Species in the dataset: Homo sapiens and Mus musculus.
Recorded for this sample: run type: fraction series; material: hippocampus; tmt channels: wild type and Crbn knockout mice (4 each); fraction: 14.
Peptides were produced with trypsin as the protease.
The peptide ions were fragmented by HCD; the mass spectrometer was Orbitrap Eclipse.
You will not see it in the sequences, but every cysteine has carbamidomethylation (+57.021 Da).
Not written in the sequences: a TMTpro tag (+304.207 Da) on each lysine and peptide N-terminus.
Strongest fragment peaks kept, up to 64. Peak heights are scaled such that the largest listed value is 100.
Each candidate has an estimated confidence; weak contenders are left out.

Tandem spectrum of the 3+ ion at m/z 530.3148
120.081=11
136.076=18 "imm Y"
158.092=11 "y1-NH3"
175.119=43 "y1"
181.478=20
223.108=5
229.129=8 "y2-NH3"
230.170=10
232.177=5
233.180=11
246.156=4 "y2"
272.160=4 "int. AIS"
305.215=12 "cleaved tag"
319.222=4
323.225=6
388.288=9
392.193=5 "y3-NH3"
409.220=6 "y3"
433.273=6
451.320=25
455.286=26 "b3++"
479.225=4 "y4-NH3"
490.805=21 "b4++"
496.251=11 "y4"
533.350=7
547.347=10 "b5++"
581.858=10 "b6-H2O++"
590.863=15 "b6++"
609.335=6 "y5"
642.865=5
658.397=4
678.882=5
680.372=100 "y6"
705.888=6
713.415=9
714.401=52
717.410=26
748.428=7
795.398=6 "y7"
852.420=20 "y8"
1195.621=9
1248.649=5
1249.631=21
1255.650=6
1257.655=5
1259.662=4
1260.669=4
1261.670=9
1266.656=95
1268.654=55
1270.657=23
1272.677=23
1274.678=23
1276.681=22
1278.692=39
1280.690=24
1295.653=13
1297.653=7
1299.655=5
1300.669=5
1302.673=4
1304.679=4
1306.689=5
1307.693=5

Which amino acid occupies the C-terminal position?
R, arginine.

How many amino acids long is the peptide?
9 residues long.

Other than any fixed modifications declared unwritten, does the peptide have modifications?
No, none.

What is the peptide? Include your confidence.
KGDAISYAR - 99%

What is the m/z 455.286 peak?
Ion: b3++. m/z: 455.286. Corresponds to the first 3 residues (KGD), charge 2+.

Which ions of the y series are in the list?
y1, y2, y3, y4, y5, y6, y7 and y8.

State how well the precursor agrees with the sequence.
m/z calculated: 530.3149. Resulting error: -0.3 ppm.